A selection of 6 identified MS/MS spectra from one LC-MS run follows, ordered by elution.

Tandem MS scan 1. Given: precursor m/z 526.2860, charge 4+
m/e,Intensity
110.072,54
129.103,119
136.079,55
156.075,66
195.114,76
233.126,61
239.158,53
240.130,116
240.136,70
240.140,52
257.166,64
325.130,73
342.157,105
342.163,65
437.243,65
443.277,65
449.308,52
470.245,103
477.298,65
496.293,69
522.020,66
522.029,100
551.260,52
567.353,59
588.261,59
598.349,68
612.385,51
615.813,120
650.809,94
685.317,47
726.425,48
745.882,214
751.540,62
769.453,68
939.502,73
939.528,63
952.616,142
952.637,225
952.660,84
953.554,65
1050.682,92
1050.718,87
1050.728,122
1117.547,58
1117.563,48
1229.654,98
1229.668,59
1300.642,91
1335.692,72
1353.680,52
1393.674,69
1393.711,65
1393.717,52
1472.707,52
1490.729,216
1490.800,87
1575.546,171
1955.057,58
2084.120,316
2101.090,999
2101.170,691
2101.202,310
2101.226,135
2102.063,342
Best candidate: KQKVQPYLDEFQKKWH - near certain
Peak annotations: imm. H at 110.07, y(1) at 156.08, b(2)-17 at 240.14, y(2) at 342.16, y(6)(2+) at 437.24, y(3) at 470.25, parent-17(4+) at 522.03, y(4) at 598.35, b(5) at 612.39, y(9)(2+) at 615.81, y(11)(2+) at 745.88, y(8) at 1117.55, b(10) at 1229.65, y(10) at 1393.67, y(11)-18 at 1472.71, y(11) at 1490.73

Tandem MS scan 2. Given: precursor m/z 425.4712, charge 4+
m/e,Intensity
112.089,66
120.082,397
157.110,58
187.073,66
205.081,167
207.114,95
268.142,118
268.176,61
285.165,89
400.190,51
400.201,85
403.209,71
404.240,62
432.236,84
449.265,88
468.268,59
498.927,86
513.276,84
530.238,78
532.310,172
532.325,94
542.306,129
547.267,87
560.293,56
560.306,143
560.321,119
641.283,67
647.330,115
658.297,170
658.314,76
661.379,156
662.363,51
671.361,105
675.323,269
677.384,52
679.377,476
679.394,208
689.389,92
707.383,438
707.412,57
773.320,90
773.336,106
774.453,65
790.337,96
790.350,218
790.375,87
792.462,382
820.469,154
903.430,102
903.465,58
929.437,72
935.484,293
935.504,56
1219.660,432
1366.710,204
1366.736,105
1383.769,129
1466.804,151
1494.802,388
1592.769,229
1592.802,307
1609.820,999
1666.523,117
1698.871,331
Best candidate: RKTSSFLDQRFQDA - near certain
Peak annotations: imm. F at 120.08, y(2)-18 at 187.07, y(2) at 205.08, b(2)-17 at 268.18, internal QRF at 432.24, b(12)(3+) at 498.93, internal LDQR at 513.28, a(5) at 532.33, b(5)-18 at 542.31, internal DQRF at 547.27, internal QRFQ at 560.29, b(5) at 560.32, a(6) at 679.39, b(6) at 707.38, b(7) at 820.47, b(8) at 935.50, b(10) at 1219.66, b(11) at 1366.71, b(12) at 1494.80, b(13)-17 at 1592.77, b(13) at 1609.82, parent at 1698.87

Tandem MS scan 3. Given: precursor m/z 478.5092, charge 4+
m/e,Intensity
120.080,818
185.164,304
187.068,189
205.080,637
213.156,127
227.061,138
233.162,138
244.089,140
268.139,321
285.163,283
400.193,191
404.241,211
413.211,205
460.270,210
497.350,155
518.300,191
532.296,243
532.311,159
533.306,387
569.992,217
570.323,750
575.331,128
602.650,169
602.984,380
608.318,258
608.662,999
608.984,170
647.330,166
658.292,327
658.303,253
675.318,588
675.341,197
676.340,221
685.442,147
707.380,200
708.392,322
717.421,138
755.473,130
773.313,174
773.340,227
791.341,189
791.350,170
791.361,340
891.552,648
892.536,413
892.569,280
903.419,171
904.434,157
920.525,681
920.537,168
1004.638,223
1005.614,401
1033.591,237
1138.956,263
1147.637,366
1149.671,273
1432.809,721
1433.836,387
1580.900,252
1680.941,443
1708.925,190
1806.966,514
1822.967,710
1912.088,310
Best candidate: LVRKTSSFLDQRFQDA - very likely
Peak annotations: imm. F at 120.08, a(2) at 185.16, y(2)-18 at 187.07, y(2) at 205.08, b(2) at 213.16, b(8)(2+) at 460.27, b(4) at 497.35, b(6) at 685.44, b(10) at 1147.64

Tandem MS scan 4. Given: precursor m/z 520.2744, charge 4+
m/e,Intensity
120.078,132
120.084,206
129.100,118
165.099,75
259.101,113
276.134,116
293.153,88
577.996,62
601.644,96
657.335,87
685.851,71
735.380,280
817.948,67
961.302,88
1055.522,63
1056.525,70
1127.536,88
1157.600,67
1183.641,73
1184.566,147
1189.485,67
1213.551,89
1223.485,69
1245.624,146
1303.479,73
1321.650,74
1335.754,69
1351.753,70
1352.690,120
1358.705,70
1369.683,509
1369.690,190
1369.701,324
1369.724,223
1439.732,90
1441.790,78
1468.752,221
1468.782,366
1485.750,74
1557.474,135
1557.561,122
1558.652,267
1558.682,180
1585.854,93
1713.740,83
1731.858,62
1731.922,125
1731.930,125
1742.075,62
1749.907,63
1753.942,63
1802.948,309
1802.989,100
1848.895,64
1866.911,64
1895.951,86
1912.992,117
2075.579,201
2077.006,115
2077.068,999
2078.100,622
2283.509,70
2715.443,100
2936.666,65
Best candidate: FQAPYLLHGKYVKEQEQ - very likely
Peak annotations: imm. F at 120.08, b(2) at 276.13, y(15)(3+) at 601.64, y(10) at 1245.62, y(11) at 1358.71, y(14) at 1731.92, b(15) at 1802.95, y(16)-18 at 1912.99

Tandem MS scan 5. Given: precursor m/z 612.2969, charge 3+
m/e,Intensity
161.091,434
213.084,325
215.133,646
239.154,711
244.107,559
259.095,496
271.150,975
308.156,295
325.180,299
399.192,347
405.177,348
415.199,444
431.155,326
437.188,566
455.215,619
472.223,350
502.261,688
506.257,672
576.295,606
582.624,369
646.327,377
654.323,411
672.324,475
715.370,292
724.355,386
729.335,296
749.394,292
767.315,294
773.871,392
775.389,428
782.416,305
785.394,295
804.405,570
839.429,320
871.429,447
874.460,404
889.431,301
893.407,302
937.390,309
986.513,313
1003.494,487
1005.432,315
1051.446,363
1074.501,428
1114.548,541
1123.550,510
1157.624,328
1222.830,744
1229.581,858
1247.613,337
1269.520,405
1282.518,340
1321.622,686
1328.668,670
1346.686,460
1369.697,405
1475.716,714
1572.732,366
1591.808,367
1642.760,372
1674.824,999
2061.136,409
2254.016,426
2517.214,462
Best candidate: ELTEAQKGFQDVEAQAA - very likely
Peak annotations: y(2) at 161.09, b(4)-18 at 455.22, y(12)(2+) at 646.33, b(6)-18 at 654.32, b(6) at 672.32, b(13)-18(2+) at 729.34, b(14)(2+) at 773.87, b(7)-18 at 782.42, b(8)-18 at 839.43, b(9)-18 at 986.51, b(10)-18 at 1114.55, b(11)-18 at 1229.58, b(11) at 1247.61, b(12)-18 at 1328.67, b(12) at 1346.69, b(13) at 1475.72, b(15) at 1674.82

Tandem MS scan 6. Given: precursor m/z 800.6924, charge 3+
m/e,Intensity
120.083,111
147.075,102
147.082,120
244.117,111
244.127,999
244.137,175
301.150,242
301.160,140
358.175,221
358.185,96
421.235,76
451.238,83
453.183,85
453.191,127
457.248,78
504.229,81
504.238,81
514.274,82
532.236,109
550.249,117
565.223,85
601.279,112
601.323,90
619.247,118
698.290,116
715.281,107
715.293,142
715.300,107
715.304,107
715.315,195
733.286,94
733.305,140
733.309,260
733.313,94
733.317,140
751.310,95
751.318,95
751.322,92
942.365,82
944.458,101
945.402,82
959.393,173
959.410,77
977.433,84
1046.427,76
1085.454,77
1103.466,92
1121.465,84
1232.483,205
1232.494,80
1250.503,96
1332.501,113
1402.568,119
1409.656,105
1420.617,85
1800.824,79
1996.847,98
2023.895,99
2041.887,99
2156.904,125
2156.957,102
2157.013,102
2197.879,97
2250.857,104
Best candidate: EPWHSNPEGSETSFVDSGVGGPQ - very likely
Peak annotations: imm. F at 120.08, y(1) at 147.08, y(2) at 244.13, y(3) at 301.15, y(4) at 358.18, y(5) at 457.25, b(4)-18 at 532.24, b(4) at 550.25, b(6)-18 at 733.31, b(6) at 751.32, y(10)-18 at 944.46, b(8)-18 at 959.39, b(10)-18 at 1103.47, b(10) at 1121.47, b(11)-18 at 1232.49, b(11) at 1250.50, b(21) at 2156.90

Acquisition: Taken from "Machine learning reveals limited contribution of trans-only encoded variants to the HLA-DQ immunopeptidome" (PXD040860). Sample organism: Homo sapiens. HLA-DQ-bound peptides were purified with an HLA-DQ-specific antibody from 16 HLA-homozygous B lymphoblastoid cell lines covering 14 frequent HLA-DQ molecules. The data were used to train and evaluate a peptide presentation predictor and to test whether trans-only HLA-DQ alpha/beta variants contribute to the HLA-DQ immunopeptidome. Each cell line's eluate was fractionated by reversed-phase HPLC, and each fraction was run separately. Recorded for this sample: run type: fraction series; material: HLA-homozygous B lymphoblastoid cells; medium: RPMI with 15% fetal bovine serum and sodium pyruvate; extract: HLA-DQ-bound peptides (SPVL3 antibody affinity eluate); fraction: RP-HPLC fraction 20. Proteolytic digestion was not part of the sample preparation. Measurements were performed with TripleTOF 5600 as the instrument.